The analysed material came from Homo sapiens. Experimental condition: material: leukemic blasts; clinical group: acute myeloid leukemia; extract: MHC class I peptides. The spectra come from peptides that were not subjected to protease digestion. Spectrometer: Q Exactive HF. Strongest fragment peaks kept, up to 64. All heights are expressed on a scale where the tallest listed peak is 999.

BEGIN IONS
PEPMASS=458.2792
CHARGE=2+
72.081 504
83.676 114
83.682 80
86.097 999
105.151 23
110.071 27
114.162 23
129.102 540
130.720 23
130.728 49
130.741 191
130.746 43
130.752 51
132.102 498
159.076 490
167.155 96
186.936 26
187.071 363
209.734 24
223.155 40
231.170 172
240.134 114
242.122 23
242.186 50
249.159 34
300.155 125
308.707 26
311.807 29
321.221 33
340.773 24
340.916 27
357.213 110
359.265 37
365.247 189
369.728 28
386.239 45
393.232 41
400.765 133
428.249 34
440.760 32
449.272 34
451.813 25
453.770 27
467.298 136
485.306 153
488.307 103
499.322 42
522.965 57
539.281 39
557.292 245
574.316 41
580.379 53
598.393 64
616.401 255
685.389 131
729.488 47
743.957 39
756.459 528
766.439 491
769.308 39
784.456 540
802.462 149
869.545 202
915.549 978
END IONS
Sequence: DALKEKVI
Match confidence: confident, 99%
Molecular formula: C41H74N10O13
Theoretical neutral mass: 914.5437 Da
Matched intensity: 75%
Bonds covered: 7 of 7
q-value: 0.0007
Taxon: Homo sapiens
Residues the ladder does not order: none
Interpreted peaks: 132.102 y1, 231.170 y2, 359.265 y3, 488.307 y4, 616.401 y5, 308.707 y5++, 729.488 y6, 365.247 y6++, 400.765 y7++, 187.071 b2, 300.155 b3, 428.249 b4, 557.292 b5, 685.389 b6, 784.456 b7, 598.393 y5-H2O, 539.281 b5-H2O, 766.439 b7-H2O, 159.076 a2, 756.459 a7, 449.272 precursor-H2O++, 915.549 precursor, 242.186 int. LK, 357.213 int. EKV, 386.239 int. KEK, 485.306 int. KEKV, 499.322 int. LKEK, 72.081 Imm-V, 86.097 Imm-L/I